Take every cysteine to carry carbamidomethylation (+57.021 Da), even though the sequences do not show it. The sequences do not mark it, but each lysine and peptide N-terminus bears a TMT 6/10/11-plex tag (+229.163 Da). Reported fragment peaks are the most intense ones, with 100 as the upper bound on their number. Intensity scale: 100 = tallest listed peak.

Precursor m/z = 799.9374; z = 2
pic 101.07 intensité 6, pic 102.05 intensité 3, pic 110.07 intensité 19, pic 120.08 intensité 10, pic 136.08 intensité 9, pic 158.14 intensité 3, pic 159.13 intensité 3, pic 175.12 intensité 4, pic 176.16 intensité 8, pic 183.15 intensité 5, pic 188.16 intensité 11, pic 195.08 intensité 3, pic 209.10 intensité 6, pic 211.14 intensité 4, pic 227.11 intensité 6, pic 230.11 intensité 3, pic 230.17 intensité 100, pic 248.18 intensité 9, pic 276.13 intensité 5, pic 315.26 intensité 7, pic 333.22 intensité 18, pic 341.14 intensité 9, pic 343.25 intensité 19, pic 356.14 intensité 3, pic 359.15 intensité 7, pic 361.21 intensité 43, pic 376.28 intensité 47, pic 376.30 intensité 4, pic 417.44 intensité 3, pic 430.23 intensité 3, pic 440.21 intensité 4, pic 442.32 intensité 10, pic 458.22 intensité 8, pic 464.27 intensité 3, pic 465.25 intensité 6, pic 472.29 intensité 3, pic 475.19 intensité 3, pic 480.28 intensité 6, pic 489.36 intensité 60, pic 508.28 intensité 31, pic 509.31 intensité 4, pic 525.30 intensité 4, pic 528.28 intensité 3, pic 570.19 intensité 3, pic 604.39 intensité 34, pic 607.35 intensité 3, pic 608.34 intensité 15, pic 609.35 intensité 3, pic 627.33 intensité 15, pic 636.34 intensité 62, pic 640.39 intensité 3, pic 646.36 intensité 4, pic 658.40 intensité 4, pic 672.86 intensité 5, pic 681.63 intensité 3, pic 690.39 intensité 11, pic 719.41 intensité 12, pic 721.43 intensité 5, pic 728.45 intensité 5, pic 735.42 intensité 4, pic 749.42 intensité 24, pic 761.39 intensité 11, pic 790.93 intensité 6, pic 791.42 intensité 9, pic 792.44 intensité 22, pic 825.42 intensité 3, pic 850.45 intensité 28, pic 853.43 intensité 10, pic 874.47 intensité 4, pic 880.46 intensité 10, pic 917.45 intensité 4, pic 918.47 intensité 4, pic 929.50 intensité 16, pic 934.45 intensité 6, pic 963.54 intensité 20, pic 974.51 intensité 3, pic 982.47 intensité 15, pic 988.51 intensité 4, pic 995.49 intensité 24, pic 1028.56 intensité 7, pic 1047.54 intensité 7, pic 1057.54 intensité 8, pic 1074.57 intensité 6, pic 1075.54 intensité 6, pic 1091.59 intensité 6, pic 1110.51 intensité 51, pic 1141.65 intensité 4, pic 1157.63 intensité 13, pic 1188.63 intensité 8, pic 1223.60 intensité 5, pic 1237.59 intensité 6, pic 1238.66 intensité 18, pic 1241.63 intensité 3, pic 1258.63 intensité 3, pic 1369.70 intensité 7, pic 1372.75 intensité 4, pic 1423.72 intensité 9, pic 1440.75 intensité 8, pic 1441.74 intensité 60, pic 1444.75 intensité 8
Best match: MFQIMDDIK
Probability: 99%
Modifications: only the fixed ones; Formula: C66[13C]8H121N13[15N]2O19S2; Intensity explained: 56%; Bond coverage: 8 of 8; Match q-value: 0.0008; Protein match: Alanine--glyoxylate aminotransferase (AGXT, P41689); Residues: 75-83; Taxon: Felis catus; Neutral mass: 1597.860 Da; Order not shown by the fragments: none
Fragment matches: 101.07 (Q immonium), 120.08 (F immonium), 230.17 (intact tag), 276.13 (int(FQ)), 333.22 (a(1)), 361.21 (b(1)), 376.28 (y(1)), 475.19 (int(IMDD)), 480.28 (a(2)), 489.36 (y(2)), 508.28 (b(2)), 604.39 (y(3)), 608.34 (a(3)), 636.34 (b(3)), 719.41 (y(4)), 721.43 (a(4)), 749.42 (b(4)), 790.93 (prec-H2O 2+), 791.42 (prec-NH3 2+), 850.45 (y(5)), 880.46 (b(5)), 963.54 (y(6)), 995.49 (b(6)), 1074.57 (y(7)-NH3), 1091.59 (y(7)), 1110.51 (b(7)), 1223.60 (b(8)), 1238.66 (y(8))

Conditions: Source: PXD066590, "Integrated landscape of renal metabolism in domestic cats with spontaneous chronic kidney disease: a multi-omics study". Sample from Felis catus. Sample conditions: material: kidney cortex. Enzyme: trypsin. The peptides were measured on Orbitrap Fusion Lumos.